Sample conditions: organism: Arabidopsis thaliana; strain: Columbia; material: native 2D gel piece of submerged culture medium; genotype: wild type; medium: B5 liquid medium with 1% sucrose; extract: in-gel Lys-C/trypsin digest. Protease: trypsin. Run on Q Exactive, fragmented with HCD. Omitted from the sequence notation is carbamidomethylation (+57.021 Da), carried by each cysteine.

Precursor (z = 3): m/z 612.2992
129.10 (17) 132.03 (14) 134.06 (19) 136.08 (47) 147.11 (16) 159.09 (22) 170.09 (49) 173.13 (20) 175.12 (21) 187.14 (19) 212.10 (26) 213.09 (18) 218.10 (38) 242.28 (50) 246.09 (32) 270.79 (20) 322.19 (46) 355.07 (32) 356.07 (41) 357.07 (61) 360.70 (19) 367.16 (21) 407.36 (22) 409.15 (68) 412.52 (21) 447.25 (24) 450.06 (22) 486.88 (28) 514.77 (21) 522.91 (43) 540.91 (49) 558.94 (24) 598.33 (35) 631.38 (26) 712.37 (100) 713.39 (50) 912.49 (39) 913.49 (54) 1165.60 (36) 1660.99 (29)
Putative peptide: NMYVTQGESLNYLFR
Conf.: 99%
Calculated monoisotopic mass: 1833.8720 Da
Share of listed intensity explained: 32%
Bond coverage: 7 of 14
Precursor neutral mass: 1833.876 Da
Fragment matches:
mz,ion
175.12,y1
322.19,y2
598.33,y4
712.37,y5
912.49,y7
246.09,b2
409.15,b3
218.10,a2
136.08,imm Y